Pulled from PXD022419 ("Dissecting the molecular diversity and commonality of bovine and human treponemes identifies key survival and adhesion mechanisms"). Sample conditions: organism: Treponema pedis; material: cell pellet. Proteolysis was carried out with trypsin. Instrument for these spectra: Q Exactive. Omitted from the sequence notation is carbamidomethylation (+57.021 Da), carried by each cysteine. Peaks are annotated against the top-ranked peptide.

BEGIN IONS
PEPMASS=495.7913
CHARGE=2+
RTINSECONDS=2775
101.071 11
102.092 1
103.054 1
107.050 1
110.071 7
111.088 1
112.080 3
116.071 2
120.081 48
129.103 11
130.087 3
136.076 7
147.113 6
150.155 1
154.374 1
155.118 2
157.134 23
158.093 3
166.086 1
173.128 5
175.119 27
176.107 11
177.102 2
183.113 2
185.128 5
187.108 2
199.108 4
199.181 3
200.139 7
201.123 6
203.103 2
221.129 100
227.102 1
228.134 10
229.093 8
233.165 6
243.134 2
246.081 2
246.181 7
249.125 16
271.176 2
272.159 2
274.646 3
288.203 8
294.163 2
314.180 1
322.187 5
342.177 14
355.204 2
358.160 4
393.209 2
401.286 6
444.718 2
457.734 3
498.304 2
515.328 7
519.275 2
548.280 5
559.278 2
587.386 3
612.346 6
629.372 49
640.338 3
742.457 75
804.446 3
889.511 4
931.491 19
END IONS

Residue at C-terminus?
R (arginine).

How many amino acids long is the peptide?
The peptide has 8 residues.

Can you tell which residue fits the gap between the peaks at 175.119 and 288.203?
The gap comes to 113.084. The residue that fits is leucine or isoleucine (L/I), residue mass 113.084.

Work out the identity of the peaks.
221.129 = a2+, 742.457 = y6+, 629.372 = y5+, 120.081 = Imm-F, 175.119 = y1+, 249.125 = b2+, 342.177 = internal-INN, 228.134 = internal-IN, 288.203 = y2+, 229.093 = internal-NN, 200.139 = internal-IN-CO, 515.328 = y4+, 401.286 = y3+, 612.346 = y5-NH3+, 158.093 = y1-NH3+, 271.176 = y2-NH3+, 498.304 = y4-NH3+

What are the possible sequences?
TFINNIIR (very high, 99%)

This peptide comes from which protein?
Alpha/beta fold family hydrolase (TPE_0182, S5ZXF2, Treponema pedis), residues 302 to 309.

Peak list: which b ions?
b2.

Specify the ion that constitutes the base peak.
Identity of m/z 221.129: a2+ - the first 2 residues (TF), charge 1+, minus CO.